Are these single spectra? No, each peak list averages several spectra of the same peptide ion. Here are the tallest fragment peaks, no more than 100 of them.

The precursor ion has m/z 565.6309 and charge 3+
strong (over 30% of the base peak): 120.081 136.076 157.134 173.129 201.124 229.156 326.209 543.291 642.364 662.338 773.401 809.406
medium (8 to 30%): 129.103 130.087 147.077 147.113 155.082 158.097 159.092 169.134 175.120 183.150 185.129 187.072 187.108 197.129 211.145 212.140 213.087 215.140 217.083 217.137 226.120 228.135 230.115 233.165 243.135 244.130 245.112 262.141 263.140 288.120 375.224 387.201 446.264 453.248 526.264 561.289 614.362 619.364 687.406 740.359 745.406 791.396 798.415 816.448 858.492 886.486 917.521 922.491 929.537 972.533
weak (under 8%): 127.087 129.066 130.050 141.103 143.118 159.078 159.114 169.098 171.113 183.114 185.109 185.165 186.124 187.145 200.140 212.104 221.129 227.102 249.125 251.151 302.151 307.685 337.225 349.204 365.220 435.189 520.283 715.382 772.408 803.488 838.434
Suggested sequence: SGRLEVMLFTDALDK (0.99)
Elemental formula: C74H123N19O24S; Explained intensity: 44%; Cleavages seen: 10 of 14; Protein match: DNA polymerase III subunit alpha (dnaE, P10443); Residues: 1023-1037; Residues whose order the peaks leave open: S1-E5
Annotated peaks: 147.113 is y1, 262.141 is y2, 375.224 is y3, 446.264 is y4, 561.289 is y5, 662.338 is y6, 809.406 is y7, 922.491 is y8, 543.291 is b5, 642.364 is b6, 773.401 is b7, 387.201 is b7++, 886.486 is b8, 129.103 is y1-H2O, 130.087 is y1-NH3, 244.130 is y2-H2O, 245.112 is y2-NH3, 791.396 is y7-H2O, 526.264 is b5-NH3, 263.140 is b5-H2O++, 614.362 is a6, 745.406 is a7, 858.492 is a8, 288.120 is TDA internal, 435.189 is FTDA internal, 120.081 is F immonium

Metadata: The sample was prepared from Escherichia coli. Fragmented by HCD.